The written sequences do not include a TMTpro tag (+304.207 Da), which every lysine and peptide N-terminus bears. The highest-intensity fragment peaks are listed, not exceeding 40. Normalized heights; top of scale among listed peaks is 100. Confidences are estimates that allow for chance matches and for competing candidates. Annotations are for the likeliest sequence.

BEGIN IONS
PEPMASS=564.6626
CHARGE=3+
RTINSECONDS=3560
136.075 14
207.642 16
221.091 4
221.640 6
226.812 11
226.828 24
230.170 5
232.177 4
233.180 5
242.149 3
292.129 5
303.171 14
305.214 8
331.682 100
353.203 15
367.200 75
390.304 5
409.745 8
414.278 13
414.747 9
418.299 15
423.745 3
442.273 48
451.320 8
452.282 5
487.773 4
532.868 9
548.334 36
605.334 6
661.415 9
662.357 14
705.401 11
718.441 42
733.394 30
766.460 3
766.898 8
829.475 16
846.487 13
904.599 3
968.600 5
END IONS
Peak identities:
immonium Y 136.075
internal YG 221.091
b1++ 221.640
internal LQ 242.149
internal YGA 292.129
b2++ 303.171
whole tag 305.214
b3++ 331.682
b4++ 367.200
a1 414.278
b5++ 423.745
b1 442.273
y1 451.320
b6++ 487.773
y2 548.334
b2 605.334
y3 661.415
b3 662.357
a4 705.401
y4 718.441
b4 733.394
y5-NH3 829.475
p++ 846.487
Best candidate: HYGALQGLN[Ammonia-loss]K (0.75); else another sequence or form (0.25)
Observed mass: 1690.966 Da

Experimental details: The sample was digested using trypsin. The mass spectrometer was Orbitrap Fusion Lumos.